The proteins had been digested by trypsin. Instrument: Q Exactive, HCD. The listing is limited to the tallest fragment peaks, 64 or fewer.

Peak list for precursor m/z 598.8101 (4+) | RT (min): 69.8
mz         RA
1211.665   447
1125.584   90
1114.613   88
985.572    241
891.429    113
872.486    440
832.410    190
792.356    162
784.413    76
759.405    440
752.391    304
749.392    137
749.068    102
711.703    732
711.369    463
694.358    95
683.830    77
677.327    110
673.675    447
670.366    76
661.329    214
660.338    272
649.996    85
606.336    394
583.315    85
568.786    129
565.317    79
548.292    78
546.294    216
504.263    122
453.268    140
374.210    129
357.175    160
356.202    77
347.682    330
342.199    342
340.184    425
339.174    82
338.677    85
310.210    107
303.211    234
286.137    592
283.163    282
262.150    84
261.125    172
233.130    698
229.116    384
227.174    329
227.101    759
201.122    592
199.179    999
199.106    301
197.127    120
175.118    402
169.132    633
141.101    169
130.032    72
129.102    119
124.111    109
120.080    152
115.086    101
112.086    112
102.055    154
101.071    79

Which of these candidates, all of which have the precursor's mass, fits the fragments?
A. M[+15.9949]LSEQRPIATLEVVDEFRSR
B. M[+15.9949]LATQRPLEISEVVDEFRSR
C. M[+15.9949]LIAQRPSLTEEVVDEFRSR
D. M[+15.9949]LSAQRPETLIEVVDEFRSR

Select C (M[+15.9949]LIAQRPSLTEEVVDEFRSR). b and y ions that find a matching peak: 11 for A, 11 for B, 16 for C and 11 for D.

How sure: confident
Matched peaks: y18+++ isotope = 711.703, a2 = 233.130, y18+++ = 711.369, y17+++ = 673.675, y1 = 175.118, y5++ = 347.682, y4++ = 283.163, y14++ = 832.410, b2 = 261.125, y6-NH3 = 792.356, Imm-E = 102.055, Imm-F = 120.080, b3 = 374.210, y9++ = 568.786, y8++ = 504.263, b2-CH4SO = 197.127, y7-NH3 = 891.429, Imm-R-NH3 = 112.086, y5-NH3 = 677.327, b3-CH4SO = 310.210, y19+++ = 749.068, y5 = 694.358, y16+++ = 649.996, y5-H2O++ = 338.677, y2 = 262.150, y5-NH3++ = 339.174, Imm-Q = 101.071, y4 = 565.317, y4-NH3 = 548.292, y11++ = 683.830, b3-H2O = 356.202
Apparently also in the isolation window: LLDLGAPEIIVNNEKR, charge 3, m/z 598.67; its peaks: b2 = 227.174, y2 = 303.211, b3 = 342.199, y4 = 546.294, y5 = 660.338, y6 = 759.405, y7 = 872.486, y8 = 985.572, y9 = 1114.613, y10 = 1211.665